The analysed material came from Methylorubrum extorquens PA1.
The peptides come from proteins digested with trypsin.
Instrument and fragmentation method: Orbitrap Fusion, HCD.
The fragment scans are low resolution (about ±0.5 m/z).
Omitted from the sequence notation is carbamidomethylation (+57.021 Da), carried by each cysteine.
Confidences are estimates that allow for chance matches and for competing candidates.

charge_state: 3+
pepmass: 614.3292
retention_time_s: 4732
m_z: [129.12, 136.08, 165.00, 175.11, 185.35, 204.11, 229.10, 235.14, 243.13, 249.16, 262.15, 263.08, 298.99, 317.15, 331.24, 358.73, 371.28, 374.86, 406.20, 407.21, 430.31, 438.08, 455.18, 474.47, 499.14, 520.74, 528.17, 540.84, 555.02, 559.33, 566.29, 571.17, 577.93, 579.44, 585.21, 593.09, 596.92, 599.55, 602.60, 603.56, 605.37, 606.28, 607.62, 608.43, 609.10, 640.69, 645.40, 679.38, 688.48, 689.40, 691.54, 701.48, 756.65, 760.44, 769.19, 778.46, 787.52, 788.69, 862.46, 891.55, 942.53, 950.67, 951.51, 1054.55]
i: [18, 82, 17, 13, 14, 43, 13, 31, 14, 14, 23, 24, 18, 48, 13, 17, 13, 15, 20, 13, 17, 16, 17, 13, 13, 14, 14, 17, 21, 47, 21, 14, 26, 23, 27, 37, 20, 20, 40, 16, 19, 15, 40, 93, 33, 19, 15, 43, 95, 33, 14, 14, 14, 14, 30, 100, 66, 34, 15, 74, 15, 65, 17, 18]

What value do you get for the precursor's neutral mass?
1839.966 Da, calculated as (m/z − 1.00728) × 3.

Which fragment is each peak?
778.46 -> b7; 688.48 -> y6; 608.43 -> precursor-H2O³⁺; 136.08 -> Imm-Y; 891.55 -> b8; 787.52 -> y7; 950.67 -> y8; 317.15 -> y3; 559.33 -> y5; 204.11 -> y2; 679.38 -> b6; 788.69 -> y7+i; 689.40 -> y6+i; 1054.55 -> b9; 430.31 -> y4; 951.51 -> y8+i; 760.44 -> b7-H2O; 243.13 -> b2; 528.17 -> b9²⁺

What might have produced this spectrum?
NKAYSDVLYVEELIGK
Confidence in the match: 0.99
Could also be: n/a

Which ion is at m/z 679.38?
Peak m/z 679.38 -> b6: the first 6 residues (NKAYSD), charge 1+.

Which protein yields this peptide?
Transaldolase (tal, A0AAX3WE21), residues 272 to 287.

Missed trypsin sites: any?
1: after K2.

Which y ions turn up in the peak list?
y2, y3, y4, y5, y6, y7 and y8.